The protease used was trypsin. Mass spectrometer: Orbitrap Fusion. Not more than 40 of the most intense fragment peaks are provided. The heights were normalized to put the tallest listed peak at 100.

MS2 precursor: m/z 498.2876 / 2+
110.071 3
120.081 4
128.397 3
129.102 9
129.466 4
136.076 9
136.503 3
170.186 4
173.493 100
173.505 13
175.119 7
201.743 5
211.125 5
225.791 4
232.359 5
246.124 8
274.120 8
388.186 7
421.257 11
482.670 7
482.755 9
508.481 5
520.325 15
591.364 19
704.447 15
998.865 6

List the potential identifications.
1) QYLAVVFR, probability 99%

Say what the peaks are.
[(591.364, "y(5)"), (704.447, "y(6)"), (520.325, "y(4)"), (421.257, "y(3)"), (136.076, "Y immonium"), (274.120, "b(2)-18"), (388.186, "b(3)-17"), (175.119, "y(1)"), (120.081, "F immonium")]

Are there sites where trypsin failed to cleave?
None.

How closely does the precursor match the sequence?
The mass error is +0.6 ppm, as the calculated m/z is 498.2873.

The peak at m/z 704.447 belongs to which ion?
Peak m/z 704.447 -> y(6): the last 6 residues (LAVVFR), charge 1+.